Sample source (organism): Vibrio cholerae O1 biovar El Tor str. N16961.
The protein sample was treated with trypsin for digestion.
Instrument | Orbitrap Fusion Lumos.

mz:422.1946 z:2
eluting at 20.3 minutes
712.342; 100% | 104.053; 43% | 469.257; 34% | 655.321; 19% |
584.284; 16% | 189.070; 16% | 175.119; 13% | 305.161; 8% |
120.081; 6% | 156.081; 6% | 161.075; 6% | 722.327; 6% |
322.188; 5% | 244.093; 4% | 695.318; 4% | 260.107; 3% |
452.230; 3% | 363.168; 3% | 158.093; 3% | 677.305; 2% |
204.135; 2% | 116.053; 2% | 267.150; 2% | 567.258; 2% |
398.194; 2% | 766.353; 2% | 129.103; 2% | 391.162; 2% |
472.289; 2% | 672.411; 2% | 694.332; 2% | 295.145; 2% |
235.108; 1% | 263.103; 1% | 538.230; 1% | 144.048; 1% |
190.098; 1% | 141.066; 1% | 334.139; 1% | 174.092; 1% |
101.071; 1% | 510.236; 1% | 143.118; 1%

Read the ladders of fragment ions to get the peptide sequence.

The precursor, m/z 422.1946 with charge state 2+, has neutral mass 842.375 Da.

y series, C-terminal end first, starting from the mass of water plus a proton (19.018):
y1 175.119: +156.101 = R
y2 322.188: +147.069 = F
y3 469.257: +147.069 = F
y4 584.284: +115.027 = D
y5 655.321: +71.037 = A
y6 712.342: +57.021 = G
From the last y ion up to MH+: 131.04 = M

b-ion series, N-terminus onward, starting at 1.007 (a proton):
b2 189.070: +188.063 = a mass that would fit G + M, or S + T
b3 260.107: +71.037 = A

The matched peptide reads MGADFFR and has a calculated mass of 842.375 Da.

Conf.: 0.99
Fragment assignments: imm M (104.053), imm F (120.081), y1-NH3 (158.093), a2 (161.075), y1 (175.119), b2 (189.070), int(DF-CO) (235.108), int(GAD) (244.093), b3 (260.107), int(DF) (263.103), int(FF-CO) (267.150), int(FF) (295.145), y2-NH3 (305.161), y2 (322.188), int(ADF) (334.139), int(GADF) (391.162), y3-NH3 (452.230), y3 (469.257), y4-NH3 (567.258), y4 (584.284), y5 (655.321), y6-H2O (694.332), y6-NH3 (695.318), y6 (712.342)